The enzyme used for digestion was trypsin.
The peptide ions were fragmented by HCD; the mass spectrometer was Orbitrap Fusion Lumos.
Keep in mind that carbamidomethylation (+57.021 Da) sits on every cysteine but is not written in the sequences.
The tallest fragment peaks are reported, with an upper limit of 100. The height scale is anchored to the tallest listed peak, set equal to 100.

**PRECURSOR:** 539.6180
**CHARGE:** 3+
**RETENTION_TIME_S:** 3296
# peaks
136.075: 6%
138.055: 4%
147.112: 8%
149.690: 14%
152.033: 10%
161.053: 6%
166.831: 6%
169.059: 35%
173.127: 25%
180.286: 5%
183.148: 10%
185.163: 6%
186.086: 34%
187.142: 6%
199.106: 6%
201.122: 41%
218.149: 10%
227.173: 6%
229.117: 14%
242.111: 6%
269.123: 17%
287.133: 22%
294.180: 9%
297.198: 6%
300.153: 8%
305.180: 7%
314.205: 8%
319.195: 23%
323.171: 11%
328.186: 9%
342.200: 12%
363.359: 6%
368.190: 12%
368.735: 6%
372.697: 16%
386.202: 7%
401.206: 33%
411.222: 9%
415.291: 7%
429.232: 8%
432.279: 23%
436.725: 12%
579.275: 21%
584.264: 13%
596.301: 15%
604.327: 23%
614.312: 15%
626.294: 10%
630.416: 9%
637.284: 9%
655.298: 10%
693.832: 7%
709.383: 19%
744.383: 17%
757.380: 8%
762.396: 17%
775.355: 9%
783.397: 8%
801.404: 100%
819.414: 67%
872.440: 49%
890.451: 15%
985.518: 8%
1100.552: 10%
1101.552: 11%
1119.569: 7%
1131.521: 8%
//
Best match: GQTVLDLAGGTGDLTAK
Probability correct: 99%
Alternative assignments: none close
Modifications: none
Chemical formula: C68H117N19O26
Calculated monoisotopic mass: 1615.8417 Da
Explained intensity: 71%
Order taken from the database: G1-Q2, L5-D6, G10-T11, G12-D13
Fragment ions: y1+ at 147.11 | b2-NH3+ at 169.06 | b2+ at 186.09 | y2-NH3+ at 201.12 | y2+ at 218.15 | internal LD at 229.12 | b3-H2O+ at 269.12 | b3+ at 287.13 | internal DLA at 300.15 | internal TVL at 314.21 | y3+ at 319.20 | internal VLD at 328.19 | internal LDL at 342.20 | b4-H2O+ at 368.19 | y8-H2O++ at 372.70 | b4+ at 386.20 | y9-H2O++ at 401.21 | internal TVLD at 429.23 | y4+ at 432.28 | y10-H2O++ at 436.73 | b6-H2O+ at 596.30 | y6+ at 604.33 | b6+ at 614.31 | b7-H2O+ at 709.38 | y8-H2O+ at 744.38 | y8+ at 762.40 | y9-H2O+ at 801.40 | y9+ at 819.41 | y10-H2O+ at 872.44 | y10+ at 890.45 | y11-H2O+ at 985.52 | y12-H2O+ at 1100.55 | y12-H2O+ isotope at 1101.55